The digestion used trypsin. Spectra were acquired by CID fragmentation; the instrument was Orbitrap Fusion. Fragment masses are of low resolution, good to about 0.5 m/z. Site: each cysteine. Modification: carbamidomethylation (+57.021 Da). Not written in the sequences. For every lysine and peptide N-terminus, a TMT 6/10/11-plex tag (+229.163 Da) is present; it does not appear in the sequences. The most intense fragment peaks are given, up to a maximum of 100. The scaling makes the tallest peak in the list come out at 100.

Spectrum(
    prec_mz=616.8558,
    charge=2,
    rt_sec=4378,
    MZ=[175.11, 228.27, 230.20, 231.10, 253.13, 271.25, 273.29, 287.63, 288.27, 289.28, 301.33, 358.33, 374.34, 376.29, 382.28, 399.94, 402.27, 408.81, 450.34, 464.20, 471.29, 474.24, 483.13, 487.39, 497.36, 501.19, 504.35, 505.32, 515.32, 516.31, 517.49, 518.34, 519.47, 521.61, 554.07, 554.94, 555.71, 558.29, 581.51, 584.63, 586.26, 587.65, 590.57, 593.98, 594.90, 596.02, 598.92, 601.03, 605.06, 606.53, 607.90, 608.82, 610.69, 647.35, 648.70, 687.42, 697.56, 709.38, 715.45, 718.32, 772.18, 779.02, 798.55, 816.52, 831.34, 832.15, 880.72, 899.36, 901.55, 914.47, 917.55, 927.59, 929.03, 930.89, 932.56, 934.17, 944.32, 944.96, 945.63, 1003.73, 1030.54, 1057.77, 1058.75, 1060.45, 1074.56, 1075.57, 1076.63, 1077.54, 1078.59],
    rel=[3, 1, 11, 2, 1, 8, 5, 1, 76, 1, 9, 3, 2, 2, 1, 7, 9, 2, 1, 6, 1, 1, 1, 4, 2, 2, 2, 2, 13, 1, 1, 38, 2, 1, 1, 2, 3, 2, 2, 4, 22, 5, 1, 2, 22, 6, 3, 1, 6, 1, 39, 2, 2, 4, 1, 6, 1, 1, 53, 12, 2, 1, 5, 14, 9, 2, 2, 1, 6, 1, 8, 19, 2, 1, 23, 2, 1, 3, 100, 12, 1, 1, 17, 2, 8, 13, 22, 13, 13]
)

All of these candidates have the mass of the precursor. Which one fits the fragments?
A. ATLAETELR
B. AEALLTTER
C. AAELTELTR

A, which is ATLAETELR. Tally of matched b and y ions: 15 for A, 6 for B and 7 for C.

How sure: 99%
Fragment matches: b7 945.63, y2 288.27, b5 715.45, p-H2O²⁺ 607.90, y4 518.34, y8 932.56, b4 586.26, b7-H2O 927.59, b8 1058.75, b6 816.52, b3 515.32, y6 718.32, b1 301.33, b2 402.27, y7 831.34, y2-NH3 271.25, a7 917.55, a5 687.42, b6-H2O 798.55, a1 273.29, y5 647.35, a3 487.39, y1 175.11, b3-H2O 497.36, y4-NH3 501.19, y4+i 519.47, y7+i 832.15, b3+i 516.31